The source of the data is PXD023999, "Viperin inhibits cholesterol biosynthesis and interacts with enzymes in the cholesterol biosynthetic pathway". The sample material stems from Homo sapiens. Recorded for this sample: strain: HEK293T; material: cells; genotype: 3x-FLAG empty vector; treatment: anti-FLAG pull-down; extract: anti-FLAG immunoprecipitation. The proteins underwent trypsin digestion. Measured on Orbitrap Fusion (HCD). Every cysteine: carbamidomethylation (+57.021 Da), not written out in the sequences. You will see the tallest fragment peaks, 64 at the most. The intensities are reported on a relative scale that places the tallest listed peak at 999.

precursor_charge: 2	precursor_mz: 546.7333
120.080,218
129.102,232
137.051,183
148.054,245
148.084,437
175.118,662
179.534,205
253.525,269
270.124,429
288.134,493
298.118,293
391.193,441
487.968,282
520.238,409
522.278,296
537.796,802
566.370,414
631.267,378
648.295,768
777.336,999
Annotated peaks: 175.12 (y1) | 391.19 (y3) | 520.24 (y4) | 648.30 (y5) | 777.34 (y6) | 631.27 (y5-17) | 298.12 (b2-18) | 288.13 (a2)
Suggested sequence: EWEQESER (confident, 99%)
Molecular formula: C45H65N13O19; Intensity explained: 53%; Protein's organism: Homo sapiens; Measured neutral mass: 1091.452 Da; Residues whose order the peaks leave open: E1-W2, S6-E7